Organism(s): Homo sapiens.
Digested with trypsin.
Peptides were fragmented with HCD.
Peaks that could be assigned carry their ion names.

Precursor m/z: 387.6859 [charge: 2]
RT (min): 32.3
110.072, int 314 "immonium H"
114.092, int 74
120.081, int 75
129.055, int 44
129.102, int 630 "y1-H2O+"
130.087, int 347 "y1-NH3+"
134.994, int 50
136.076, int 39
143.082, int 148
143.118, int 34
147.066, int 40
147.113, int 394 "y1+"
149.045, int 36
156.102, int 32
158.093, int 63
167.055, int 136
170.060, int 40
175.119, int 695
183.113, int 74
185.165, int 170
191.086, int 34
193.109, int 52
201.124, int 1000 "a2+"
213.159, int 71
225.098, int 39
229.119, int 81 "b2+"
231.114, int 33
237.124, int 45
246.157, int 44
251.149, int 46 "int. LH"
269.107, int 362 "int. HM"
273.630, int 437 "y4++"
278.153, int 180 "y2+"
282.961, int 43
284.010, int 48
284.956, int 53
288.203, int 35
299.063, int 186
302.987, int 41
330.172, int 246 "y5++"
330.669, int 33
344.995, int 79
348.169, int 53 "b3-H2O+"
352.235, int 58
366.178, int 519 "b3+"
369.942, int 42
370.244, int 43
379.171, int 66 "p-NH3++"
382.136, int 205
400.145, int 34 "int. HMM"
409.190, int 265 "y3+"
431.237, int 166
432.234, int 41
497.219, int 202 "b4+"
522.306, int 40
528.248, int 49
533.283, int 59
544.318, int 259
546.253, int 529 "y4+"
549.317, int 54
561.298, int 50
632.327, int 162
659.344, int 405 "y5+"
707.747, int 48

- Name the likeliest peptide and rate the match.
  DLHMMK
ID confidence: very high, 98%

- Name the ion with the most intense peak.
  The ion a2+ accounts for m/z 201.124: the first 2 residues (DL), charge 1+, minus CO.